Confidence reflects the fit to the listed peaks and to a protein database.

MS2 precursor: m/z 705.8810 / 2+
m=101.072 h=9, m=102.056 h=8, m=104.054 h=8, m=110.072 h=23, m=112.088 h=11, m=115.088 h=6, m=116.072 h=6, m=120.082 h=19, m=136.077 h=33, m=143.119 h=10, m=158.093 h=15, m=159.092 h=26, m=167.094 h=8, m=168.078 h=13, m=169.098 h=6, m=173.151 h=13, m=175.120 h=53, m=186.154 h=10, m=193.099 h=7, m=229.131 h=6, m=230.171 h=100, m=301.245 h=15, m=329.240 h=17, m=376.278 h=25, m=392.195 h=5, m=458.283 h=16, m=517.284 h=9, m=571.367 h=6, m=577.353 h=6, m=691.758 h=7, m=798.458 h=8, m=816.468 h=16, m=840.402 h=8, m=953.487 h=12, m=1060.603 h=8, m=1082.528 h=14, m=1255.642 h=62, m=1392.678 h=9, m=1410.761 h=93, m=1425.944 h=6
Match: (+229.16)-VEIGSTWYAR
Certainty: 99%
Modifications: a TMT 6/10/11-plex tag on the N-terminus; Chemical formula: C62[13C]4H100N15[15N]O18; Precursor mass error: -2.2 ppm; Bonds covered: 6 of 9; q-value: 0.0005; Species: Cupriavidus necator; Neutral mass: 1409.747 Da
Assignments:
ion	m/z
E immonium	102.056
R-NH3 immonium	112.088
Y immonium	136.077
y1-NH3	158.093
W immonium	159.092
y1	175.120
y2-NH3	229.131
tag ion	230.171
a1	301.245
b1	329.240
y6 2+	392.195
b2	458.283
b3	571.367
b6-H2O	798.458
b6	816.468
y7	840.402
y8	953.487
y9	1082.528
precursor	1410.761

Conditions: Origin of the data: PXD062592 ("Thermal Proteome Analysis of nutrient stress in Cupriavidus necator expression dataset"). The sample under study is from Cupriavidus necator H16. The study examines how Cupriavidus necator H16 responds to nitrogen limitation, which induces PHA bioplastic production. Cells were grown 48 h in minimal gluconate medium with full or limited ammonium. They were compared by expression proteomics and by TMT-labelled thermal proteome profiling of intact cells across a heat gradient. Experimental condition: strain: H16; material: cells. The protein sample was treated with trypsin for digestion. These spectra were measured on Q Exactive. Fragments with a clear isotope pattern were recalculated as singly charged ions.